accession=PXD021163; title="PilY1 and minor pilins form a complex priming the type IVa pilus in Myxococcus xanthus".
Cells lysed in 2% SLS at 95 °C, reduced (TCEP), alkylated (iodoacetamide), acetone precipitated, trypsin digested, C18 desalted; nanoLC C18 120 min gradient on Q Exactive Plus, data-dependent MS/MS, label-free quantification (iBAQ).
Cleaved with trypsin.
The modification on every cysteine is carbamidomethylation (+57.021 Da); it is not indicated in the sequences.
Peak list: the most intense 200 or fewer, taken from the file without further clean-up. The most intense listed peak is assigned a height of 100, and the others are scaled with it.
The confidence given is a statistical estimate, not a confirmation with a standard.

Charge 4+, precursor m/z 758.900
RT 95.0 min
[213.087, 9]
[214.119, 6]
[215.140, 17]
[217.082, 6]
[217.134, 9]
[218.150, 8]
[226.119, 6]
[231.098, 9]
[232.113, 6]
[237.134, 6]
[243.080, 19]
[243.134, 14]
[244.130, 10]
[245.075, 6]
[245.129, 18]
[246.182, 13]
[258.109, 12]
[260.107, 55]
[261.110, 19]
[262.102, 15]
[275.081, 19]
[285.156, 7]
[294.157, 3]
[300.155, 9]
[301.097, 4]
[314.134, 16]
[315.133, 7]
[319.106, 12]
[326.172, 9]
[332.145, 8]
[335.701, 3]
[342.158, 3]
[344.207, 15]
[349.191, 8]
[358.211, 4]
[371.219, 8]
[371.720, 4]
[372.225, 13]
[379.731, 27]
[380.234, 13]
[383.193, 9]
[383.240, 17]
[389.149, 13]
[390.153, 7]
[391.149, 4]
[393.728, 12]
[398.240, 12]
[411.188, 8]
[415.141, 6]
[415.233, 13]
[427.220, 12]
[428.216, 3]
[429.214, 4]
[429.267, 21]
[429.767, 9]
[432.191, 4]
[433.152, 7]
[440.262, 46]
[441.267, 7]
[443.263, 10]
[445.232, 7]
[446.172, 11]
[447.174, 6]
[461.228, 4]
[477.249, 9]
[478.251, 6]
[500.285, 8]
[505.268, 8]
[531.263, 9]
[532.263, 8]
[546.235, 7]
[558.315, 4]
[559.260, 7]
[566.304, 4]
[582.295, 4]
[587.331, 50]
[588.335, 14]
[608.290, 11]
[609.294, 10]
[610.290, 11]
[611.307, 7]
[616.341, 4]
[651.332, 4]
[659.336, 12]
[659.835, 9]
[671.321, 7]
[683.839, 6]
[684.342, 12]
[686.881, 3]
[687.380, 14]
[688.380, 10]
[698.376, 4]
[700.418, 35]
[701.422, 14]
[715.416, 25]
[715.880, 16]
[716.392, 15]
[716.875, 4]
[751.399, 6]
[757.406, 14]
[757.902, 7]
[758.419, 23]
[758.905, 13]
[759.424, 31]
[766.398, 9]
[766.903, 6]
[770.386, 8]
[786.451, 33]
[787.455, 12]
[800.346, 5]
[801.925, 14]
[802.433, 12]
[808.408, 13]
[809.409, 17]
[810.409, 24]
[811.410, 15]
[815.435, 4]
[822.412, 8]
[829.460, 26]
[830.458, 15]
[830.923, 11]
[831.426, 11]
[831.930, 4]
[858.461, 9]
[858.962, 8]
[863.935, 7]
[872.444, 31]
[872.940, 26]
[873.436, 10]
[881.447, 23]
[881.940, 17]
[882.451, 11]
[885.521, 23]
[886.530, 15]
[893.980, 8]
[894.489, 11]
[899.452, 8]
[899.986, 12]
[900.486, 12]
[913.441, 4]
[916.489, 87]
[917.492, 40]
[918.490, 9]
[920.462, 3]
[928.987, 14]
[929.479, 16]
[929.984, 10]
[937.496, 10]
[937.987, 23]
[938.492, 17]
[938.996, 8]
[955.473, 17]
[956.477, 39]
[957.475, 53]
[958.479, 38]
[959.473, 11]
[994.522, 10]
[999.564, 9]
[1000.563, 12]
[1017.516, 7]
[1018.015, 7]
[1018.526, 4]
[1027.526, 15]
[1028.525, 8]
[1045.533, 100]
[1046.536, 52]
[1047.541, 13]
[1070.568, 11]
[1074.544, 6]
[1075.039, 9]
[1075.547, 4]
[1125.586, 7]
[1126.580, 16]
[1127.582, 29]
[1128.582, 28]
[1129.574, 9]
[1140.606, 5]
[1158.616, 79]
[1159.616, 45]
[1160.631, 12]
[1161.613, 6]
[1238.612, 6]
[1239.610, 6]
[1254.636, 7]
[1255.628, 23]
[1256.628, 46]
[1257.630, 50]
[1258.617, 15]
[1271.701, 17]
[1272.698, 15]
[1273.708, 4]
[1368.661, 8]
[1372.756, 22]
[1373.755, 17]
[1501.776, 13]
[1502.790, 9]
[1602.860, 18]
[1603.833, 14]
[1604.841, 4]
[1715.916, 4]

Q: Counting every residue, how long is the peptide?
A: 27 residues long.

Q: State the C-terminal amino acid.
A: Lysine (K).

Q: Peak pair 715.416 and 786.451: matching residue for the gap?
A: The residue mass of alanine (A) is 71.037, which matches the gap of 71.035.

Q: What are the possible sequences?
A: KDKPFVAVNCSALTETLLESELFGHVK (secure)

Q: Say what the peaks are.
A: 213.087 is internal-TE-H2O, 214.119 is internal-VN, 215.140 is internal-LT, 217.082 is internal-ES, 217.134 is internal-PF-CO, 226.119 is b2-H2O, 231.098 is internal-TE, 237.134 is internal-HV, 243.134 is internal-LE, 244.130 is b2, 245.129 is internal-PF, 246.182 is y2, 275.081 is internal-NC, 285.156 is internal-AVN, 294.157 is internal-GHV, 301.097 is internal-CSA-H2O, 314.134 is internal-TET-H2O, 319.106 is internal-CSA, 332.145 is internal-TET, 342.158 is internal-FGH, 358.211 is b6++, 372.225 is b3, 383.240 is y3, 393.728 is b7++, 415.233 is y7++, 432.191 is internal-CSAL, 433.152 is internal-NCSA, 440.262 is y4, 441.267 is y4 13C, 443.263 is b8++, 445.232 is internal-LTET, 500.285 is b9++, 587.331 is y5, 588.335 is y5 13C, 616.341 is b5, 659.336 is b12++, 659.835 is b12++ 13C, 686.881 is y12++, 700.418 is y6, 701.422 is y6 13C, 715.416 is b6, 715.880 is b13++, 751.399 is y13++, 758.905 is prec++++, 766.398 is b14++, 766.903 is b14++ 13C, 786.451 is b7, 787.455 is b7 13C, 801.925 is y14++, 802.433 is y14++ 13C, 822.412 is b15-NH3++, 829.460 is y7, 830.458 is y7 13C, 830.923 is b15++, 831.426 is b15++ 13C, 831.930 is b15++ 13C2, 858.461 is y15++, 858.962 is y15++ 13C, 872.444 is b16-H2O++, 872.940 is b16-H2O++ 13C, 873.436 is b16-H2O++ 13C2, 881.447 is b16++, 881.940 is b16++ 13C, 885.521 is b8, 886.530 is b8 13C, 893.980 is y16++, 894.489 is y16++ 13C, 916.489 is y8, 917.492 is y8 13C, 918.490 is y8 13C2, 928.987 is b17-H2O++, 937.496 is y17++, 937.987 is b17++, 938.492 is b17++ 13C, 938.996 is b17++ 13C2, 994.522 is b18++, 999.564 is b9, 1017.516 is y18++, 1018.015 is y18++ 13C, 1018.526 is y18++ 13C2, 1027.526 is y9-H2O, 1028.525 is y9-H2O 13C, 1045.533 is y9, 1046.536 is y9 13C, 1047.541 is y9 13C2, 1074.544 is y19++, 1075.039 is y19++ 13C, 1075.547 is y19++ 13C2, 1140.606 is y10-H2O, 1158.616 is y10, 1159.616 is y10 13C, 1271.701 is y11, 1272.698 is y11 13C, 1273.708 is y11 13C2, 1372.756 is y12, 1373.755 is y12 13C, 1715.916 is y15
Likely interfering peptide: MQEGIFSLMQMAK (2+), giving 218.150 is y2, 260.107 is b2, 349.191 is y3, 389.149 is b3, 446.172 is b4, 477.249 is y4, 608.290 is y5, 808.408 is y7, 955.473 is y8, 1125.586 is y10